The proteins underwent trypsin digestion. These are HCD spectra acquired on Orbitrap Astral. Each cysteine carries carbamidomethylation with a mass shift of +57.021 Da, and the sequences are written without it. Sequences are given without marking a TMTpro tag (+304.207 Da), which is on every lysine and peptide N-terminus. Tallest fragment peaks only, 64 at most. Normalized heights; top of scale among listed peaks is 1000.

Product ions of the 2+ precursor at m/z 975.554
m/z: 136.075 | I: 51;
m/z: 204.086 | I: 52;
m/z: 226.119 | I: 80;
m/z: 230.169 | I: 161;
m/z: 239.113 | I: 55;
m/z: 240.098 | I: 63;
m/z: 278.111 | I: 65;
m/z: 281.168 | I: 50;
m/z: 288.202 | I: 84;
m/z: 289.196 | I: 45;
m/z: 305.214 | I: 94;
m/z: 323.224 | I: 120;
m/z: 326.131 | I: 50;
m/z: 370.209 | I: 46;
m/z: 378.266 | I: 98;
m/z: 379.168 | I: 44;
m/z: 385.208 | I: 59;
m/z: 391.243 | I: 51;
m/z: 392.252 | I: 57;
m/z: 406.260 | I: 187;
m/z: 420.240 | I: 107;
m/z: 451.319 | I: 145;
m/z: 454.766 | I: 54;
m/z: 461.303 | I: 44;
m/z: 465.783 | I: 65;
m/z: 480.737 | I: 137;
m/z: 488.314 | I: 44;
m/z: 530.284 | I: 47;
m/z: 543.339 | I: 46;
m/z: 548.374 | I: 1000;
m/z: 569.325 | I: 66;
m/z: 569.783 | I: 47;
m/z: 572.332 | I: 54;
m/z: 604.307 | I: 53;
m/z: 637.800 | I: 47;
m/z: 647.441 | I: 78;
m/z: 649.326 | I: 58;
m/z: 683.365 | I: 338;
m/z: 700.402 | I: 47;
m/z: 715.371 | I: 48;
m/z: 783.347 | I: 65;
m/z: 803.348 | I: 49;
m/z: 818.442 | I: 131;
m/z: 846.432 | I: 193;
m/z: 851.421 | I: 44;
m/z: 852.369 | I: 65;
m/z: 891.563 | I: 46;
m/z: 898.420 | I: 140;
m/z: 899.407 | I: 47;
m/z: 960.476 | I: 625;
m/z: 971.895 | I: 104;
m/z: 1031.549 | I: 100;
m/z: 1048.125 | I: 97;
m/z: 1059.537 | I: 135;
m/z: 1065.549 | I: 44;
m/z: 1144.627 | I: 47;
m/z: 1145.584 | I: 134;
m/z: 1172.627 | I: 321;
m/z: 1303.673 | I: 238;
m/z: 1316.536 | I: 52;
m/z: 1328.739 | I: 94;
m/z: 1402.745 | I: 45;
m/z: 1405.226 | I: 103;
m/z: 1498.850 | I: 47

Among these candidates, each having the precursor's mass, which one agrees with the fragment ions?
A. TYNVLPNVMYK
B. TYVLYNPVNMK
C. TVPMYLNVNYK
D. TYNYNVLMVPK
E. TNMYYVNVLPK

Final answer: D, TYNYNVLMVPK. A count of matched b and y ions gives 4 for A, 3 for B, 2 for C, 13 for D and 4 for E.

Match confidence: 99%
Peak identities: {"451.319": "y(1)", "548.374": "y(2)", "647.441": "y(3)", "891.563": "y(5)", "406.260": "b(1)", "569.325": "b(2)", "683.365": "b(3)", "846.432": "b(4)", "960.476": "b(5)", "1059.537": "b(6)", "1172.627": "b(7)", "1303.673": "b(8)", "1402.745": "b(9)", "378.266": "a(1)", "818.442": "a(4)", "1031.549": "a(6)", "1144.627": "a(7)", "278.111": "internal YN", "136.075": "imm(Y)", "305.214": "tag ion"}